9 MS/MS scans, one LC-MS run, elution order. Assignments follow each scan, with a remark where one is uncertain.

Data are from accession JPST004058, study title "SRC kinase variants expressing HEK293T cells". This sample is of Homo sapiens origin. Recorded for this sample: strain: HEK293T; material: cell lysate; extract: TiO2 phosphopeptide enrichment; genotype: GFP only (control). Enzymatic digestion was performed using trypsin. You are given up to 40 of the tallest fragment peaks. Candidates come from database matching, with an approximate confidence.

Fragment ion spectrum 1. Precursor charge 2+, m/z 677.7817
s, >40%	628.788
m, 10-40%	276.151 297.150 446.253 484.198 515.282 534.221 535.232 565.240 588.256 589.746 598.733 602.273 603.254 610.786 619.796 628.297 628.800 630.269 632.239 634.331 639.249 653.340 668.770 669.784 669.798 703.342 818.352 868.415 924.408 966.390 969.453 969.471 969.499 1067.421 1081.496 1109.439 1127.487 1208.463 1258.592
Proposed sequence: ASETDTHS[Phospho]IGEK
Assignment confidence: high
Alternative assignments: ASETDT[Phospho]HSIGEK (very low)
Too few site-determining ions to place the modification firmly.
Share of listed intensity explained: 43%
Cleavages seen: 6 of 11
Organism: Homo sapiens
Neutral mass: 1353.549 Da
Order not shown by the fragments: A1-S2, D5-S8, I9-G10
Peak annotations for the leading candidate: y2 276.151 | y4 446.253 | y8 966.390 | y9 1067.421 | y9^2 534.221 | y10^2 598.733 | b11 1208.463 | y5-H3PO4 515.282 | y8-H3PO4 868.415 | y9-H3PO4 969.471 | y10-H2O^2 589.746 | b9-H3PO4 924.408 | parent-H3PO4^2 628.788 | parent-H2O^2 668.770

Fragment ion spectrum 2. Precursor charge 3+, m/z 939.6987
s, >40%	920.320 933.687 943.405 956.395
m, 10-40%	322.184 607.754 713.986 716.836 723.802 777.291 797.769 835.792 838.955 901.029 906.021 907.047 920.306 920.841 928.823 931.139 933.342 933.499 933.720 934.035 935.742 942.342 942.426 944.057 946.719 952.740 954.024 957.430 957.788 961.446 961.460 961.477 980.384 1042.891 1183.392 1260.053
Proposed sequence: QMNENS[Phospho]VTHC[Carbamidomethyl]SENNMPSSDLADEK
Assignment confidence: very low
Alternative assignments: QMNENSVTHC[Carbamidomethyl]S[Phospho]ENNMPSSDLADEK (very low); QMNENSVT[Phospho]HC[Carbamidomethyl]SENNMPSSDLADEK (very low)
Too few site-determining ions to place the modification firmly.
Neutral mass: 2816.074 Da
Peak annotations for the leading candidate: y9 961.446 | b15^2 928.823 | b13-NH3^2 797.769 | b15-NH3^2 920.306 | parent-H3PO4^3 907.047 | parent-H2O^3 933.687 | parent-NH3^3 934.035

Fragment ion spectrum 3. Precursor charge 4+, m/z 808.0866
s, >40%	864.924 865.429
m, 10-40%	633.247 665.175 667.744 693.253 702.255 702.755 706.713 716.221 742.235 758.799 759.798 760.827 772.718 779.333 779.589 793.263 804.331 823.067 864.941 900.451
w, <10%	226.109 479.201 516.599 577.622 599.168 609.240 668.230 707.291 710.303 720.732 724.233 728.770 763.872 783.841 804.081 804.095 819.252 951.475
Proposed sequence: S[Phospho]HM[Oxidation]SGS[Phospho]PGPGGSNTAPSTPVIGGSDKPGMEEK
Assignment confidence: very low
Alternative assignments: SHM[Oxidation]S[Phospho]GS[Phospho]PGPGGSNTAPSTPVIGGSDKPGMEEK (very low); S[Phospho]HM[Oxidation]S[Phospho]GSPGPGGSNTAPSTPVIGGSDKPGMEEK (very low)
Too few site-determining ions to place the modification firmly.
Neutral mass: 3228.317 Da
Peak annotations for the leading candidate: y17^2 864.924 | y18^2 900.451 | y26^3 823.067 | y15-H2O^2 763.872 | b6-H3PO4 665.175 | b8-H3PO4 819.252 | b12-H2O^2 599.168 | b14-H2O^2 706.713 | b15-H3PO4^2 702.255 | b15-H2O^2 742.235 | b15-H3PO4^2 isotope 702.755 | y17^2 isotope 865.429

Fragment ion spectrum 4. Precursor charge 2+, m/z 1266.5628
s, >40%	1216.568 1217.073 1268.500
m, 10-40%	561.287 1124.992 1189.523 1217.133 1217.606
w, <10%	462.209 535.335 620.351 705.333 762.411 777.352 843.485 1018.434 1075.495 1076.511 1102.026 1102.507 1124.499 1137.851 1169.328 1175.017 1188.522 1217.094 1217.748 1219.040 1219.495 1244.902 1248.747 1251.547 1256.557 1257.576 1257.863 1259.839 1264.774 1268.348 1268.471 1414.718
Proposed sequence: ATLSSTSGLDLMSESGEGEIS[Phospho]PQR
Assignment confidence: low
Neutral mass: 2531.111 Da
Peak annotations: y11 1268.500 | b6 561.287 | b8 705.333 | parent-H2O^2 1257.576

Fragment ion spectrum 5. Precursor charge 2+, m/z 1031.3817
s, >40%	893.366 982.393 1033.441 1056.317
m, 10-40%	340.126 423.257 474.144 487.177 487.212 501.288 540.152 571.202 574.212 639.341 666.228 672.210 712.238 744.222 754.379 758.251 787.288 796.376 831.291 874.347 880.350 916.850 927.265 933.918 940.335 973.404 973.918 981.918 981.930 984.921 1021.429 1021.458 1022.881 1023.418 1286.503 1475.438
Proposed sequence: DNQESS[Phospho]DAELSS[Phospho]SEYIK
Assignment confidence: very low
Alternative assignments: DNQESS[Phospho]DAELS[Phospho]SSEYIK (very low); DNQESS[Phospho]DAELSSS[Phospho]EYIK (very low); DNQES[Phospho]SDAELSS[Phospho]SEYIK (very low)
Too few site-determining ions to place the modification firmly.
Organism: Homo sapiens
Neutral mass: 2060.749 Da
Peak annotations for the leading candidate: y3 423.257 | y5 639.341 | y7 893.366 | y15^2 916.850 | b4 487.177 | b5 574.212 | b8 927.265 | b9 1056.317 | b3-H2O 340.126 | b7-H3PO4 758.251 | parent-H3PO4^2 982.393 | parent-NH3^2 1022.881

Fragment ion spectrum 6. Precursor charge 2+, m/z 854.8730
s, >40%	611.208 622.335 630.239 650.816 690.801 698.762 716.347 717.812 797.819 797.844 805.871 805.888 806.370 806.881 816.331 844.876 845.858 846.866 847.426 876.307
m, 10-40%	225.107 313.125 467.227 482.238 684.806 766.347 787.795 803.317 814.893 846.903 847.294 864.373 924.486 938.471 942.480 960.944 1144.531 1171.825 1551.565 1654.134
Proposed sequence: LESHSDS[Phospho]PAWSLSGR
Assignment confidence: very low
Alternative assignments: LESHS[Phospho]DSPAWSLSGR (very low); LESHSDSPAWS[Phospho]LSGR (very low); LESHSDSPAWSLS[Phospho]GR (very low)
Too few site-determining ions to place the modification firmly.
Neutral mass: 1707.731 Da
Peak annotations for the leading candidate: b4 467.227 | y9-H3PO4 942.480 | y11-H3PO4 1144.531 | y13-H3PO4^2 684.806 | b11-H2O^2 630.239 | parent-H3PO4^2 805.888 | parent-H2O^2 845.858

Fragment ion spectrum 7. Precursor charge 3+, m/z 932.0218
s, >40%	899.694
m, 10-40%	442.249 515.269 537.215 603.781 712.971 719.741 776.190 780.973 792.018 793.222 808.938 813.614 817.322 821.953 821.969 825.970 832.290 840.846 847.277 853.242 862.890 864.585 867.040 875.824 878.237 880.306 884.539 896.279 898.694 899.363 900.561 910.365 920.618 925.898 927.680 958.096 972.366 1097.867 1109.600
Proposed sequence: HIVNHDDVFEESEELS[Phospho]S[Phospho]DEEM[Oxidation]K
Assignment confidence: very low
Alternative assignments: HIVNHDDVFEES[Phospho]EELS[Phospho]SDEEM[Oxidation]K (very low); HIVNHDDVFEES[Phospho]EELSS[Phospho]DEEM[Oxidation]K (very low)
Too few site-determining ions to place the modification firmly.
Neutral mass: 2793.044 Da
Peak annotations for the leading candidate: b10^2 603.781 | b14^2 840.846 | parent-H3PO4^3 899.363

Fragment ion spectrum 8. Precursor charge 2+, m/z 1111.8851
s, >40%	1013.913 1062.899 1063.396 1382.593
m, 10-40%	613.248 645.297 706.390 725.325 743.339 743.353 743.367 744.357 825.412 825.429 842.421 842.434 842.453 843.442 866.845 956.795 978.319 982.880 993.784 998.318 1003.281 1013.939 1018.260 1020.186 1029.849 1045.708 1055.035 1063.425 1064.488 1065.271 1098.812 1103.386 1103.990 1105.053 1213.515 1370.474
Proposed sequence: YREVRDEDDDWS[Phospho]S[Phospho]DEF
Assignment confidence: very low
Alternative assignments: Y[Phospho]REVRDEDDDWSS[Phospho]DEF (very low); Y[Phospho]REVRDEDDDWS[Phospho]SDEF (very low)
Too few site-determining ions to place the modification firmly.
Neutral mass: 2221.756 Da
Peak annotations for the leading candidate: parent-H3PO4^2 1062.899 | parent-NH3^2 1103.386 | parent-H3PO4^2 isotope 1063.396

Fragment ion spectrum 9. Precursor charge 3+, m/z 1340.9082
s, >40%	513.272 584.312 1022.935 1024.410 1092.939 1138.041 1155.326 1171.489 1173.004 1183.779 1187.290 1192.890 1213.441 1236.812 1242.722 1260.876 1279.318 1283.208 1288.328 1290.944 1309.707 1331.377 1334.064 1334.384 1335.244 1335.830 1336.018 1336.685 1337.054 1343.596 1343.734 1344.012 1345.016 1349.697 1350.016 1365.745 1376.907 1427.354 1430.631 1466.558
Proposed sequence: VQGEAVSNIQENTQT[Phospho]PTVQEESEEEEVDET[Phospho]GVEVK
Assignment confidence: very low
Alternative assignments: VQGEAVS[Phospho]NIQENTQTPTVQEESEEEEVDET[Phospho]GVEVK (very low); VQGEAVSNIQENTQT[Phospho]PTVQEES[Phospho]EEEEVDETGVEVK (very low); VQGEAVSNIQENT[Phospho]QTPTVQEESEEEEVDET[Phospho]GVEVK (very low)
Too few site-determining ions to place the modification firmly.
Neutral mass: 4019.703 Da
Peak annotations for the leading candidate: y20^2 1171.489 | b6 584.312 | parent-NH3^3 1335.244